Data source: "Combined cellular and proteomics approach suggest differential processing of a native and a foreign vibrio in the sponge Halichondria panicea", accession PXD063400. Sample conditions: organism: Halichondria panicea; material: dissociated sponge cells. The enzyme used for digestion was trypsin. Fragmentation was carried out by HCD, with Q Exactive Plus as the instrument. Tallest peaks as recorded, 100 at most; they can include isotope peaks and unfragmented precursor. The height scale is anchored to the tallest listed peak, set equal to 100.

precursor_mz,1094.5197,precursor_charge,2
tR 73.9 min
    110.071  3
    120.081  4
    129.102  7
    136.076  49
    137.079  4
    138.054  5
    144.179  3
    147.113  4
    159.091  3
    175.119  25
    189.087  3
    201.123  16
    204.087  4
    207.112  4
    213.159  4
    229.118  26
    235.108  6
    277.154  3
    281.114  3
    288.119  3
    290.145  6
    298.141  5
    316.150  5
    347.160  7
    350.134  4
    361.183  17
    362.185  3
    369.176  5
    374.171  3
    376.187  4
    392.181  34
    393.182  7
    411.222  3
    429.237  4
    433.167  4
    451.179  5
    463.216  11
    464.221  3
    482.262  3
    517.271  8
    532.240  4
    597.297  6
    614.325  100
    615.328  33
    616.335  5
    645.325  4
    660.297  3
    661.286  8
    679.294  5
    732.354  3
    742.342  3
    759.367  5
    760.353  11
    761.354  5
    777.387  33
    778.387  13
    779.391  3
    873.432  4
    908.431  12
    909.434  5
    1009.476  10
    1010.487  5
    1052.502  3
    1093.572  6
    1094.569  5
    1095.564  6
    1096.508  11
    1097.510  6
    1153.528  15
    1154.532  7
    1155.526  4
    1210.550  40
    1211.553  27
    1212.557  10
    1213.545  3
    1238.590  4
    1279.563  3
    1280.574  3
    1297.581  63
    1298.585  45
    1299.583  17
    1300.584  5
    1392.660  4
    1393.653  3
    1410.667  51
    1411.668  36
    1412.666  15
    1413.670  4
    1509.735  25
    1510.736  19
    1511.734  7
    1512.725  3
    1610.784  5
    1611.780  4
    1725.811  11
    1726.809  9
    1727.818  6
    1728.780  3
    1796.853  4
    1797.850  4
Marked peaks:
136.076 immonium Y
137.079 immonium Y 13C
175.119 y1
201.123 a2
229.118 b2
288.119 internal AN(deam)T
290.145 y2
350.134 internal YAN(deam)
361.183 y3
362.185 y3 13C
374.171 b3-H2O
392.181 b3
393.182 b3 13C
451.179 internal YAN(deam)T
463.216 b4
464.221 b4 13C
661.286 b6-H2O
679.294 b6
1238.590 y12
1509.735 y15
1510.736 y15 13C
1511.734 y15 13C2
1512.725 y15 13C3
1610.784 y16
1611.780 y16 13C
1725.811 y17
1726.809 y17 13C
1727.818 y17 13C2
1796.853 y18
1797.850 y18 13C
Leading candidate: DLYAN(deam)TALSGGTTMYPGIADR, probability 0.80